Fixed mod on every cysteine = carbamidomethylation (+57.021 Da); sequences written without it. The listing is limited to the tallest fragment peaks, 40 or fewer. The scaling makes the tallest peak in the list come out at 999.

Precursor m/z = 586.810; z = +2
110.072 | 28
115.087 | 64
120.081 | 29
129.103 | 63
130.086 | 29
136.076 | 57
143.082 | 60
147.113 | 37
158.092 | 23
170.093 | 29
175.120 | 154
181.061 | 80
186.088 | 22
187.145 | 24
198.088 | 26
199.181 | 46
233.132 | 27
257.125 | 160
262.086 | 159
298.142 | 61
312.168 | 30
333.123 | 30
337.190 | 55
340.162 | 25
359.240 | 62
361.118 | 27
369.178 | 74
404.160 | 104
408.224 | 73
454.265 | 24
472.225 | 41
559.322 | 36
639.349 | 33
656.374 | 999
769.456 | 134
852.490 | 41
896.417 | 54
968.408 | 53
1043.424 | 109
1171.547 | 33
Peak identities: 656.374 is y6+, 257.125 is b3+, 262.086 is internal NM[Oxidation], 175.120 is y1+, 769.456 is y7+, 404.160 is b4+, 369.178 is internal PAEA, 115.087 is a2+, 359.240 is y3+, 298.142 is internal PAE, 143.082 is b2+, 852.490 is y8-CH4SO+, 472.225 is internal NM[Oxidation]IP, 559.322 is y5+, 639.349 is y6-NH3+, 333.123 is internal ANM[Oxidation], 340.162 is b4-CH4SO+, 158.092 is y1-NH3+, 186.088 is internal AN
Proposed peptide: AANM[Oxidation]IPAEALR 99%
Chemical formula: C49H85N15O16S
Monoisotopic mass: 1171.6019 Da
Intensity explained: 71%
Cleavages seen: 7 of 10
Source protein: ABC3 transporter permease protein domain-containing protein (HMPREF9195_02081, A0AA87NNP9)
Residues: 431-441

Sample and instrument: Recorded for this sample: material: cell pellet. Proteins were digested with trypsin. The mass spectrometer was Q Exactive.